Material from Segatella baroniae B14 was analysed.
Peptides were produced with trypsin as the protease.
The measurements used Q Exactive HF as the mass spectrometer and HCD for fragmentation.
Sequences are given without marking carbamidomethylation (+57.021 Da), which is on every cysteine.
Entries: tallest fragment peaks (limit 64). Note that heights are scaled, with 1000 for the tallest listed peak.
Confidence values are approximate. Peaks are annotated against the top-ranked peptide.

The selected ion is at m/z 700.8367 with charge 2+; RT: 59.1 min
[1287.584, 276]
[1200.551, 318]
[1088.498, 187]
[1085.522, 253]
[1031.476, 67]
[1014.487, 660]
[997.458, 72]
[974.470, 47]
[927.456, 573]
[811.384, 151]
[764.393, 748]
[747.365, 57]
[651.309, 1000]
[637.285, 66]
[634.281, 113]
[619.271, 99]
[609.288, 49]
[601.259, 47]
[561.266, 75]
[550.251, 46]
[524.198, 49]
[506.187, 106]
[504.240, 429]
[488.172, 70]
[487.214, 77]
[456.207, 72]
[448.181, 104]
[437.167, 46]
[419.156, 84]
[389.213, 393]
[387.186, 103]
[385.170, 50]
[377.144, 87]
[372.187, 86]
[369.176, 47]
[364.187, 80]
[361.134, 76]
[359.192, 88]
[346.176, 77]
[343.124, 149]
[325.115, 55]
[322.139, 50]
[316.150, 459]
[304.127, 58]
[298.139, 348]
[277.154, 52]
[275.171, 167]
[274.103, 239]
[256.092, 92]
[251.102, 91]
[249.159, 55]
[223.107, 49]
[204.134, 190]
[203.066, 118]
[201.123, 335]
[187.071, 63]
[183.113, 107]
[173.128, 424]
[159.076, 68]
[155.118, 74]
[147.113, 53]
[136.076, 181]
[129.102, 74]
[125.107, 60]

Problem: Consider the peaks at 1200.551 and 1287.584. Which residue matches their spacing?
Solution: A residue mass of 87.032, that of serine (S), matches the observed gap of 87.033.

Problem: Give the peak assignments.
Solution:
y1 147.11
y2 204.13
y3 275.17
y4 389.21
y5 504.24
y6 651.31
y7 764.39
y8 927.46
y9 1014.49
y10 1085.52
y11 1200.55
y12 1287.58
b2 201.12
b3 316.15
b4 387.19
b6 637.29
y1-18 129.10
y4-17 372.19
y5-17 487.21
y6-17 634.28
y7-17 747.37
y9-17 997.46
b2-18 183.11
b3-18 298.14
b4-18 369.18
b5-18 456.21
b6-18 619.27
a2 173.13
a4 359.19
a6 609.29
int(AS) 159.08
int(DA) 187.07
int(SD) 203.07
int(SY-28) 223.11
int(YI-28) 249.16
int(SY) 251.10
int(SDA-18) 256.09
int(SDA) 274.10
int(YI) 277.15
int(ASY-18) 304.13
int(ASY) 322.14
int(SYI-18) 346.18
int(SDAS) 361.13
int(SYI) 364.19
int(FDN) 377.14
int(DASY) 437.17
int(FDNA) 448.18
imm. Y 136.08

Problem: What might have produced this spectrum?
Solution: LSDASYIFDNAGK
Confidence in the match: almost certain, 99%

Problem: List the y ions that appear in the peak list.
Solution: y1, y2, y3, y4, y5, y6, y7, y8, y9, y10, y11 and y12.

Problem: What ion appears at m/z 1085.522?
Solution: That peak, m/z 1085.522, is y10: the last 10 residues (ASYIFDNAGK), charge 1+.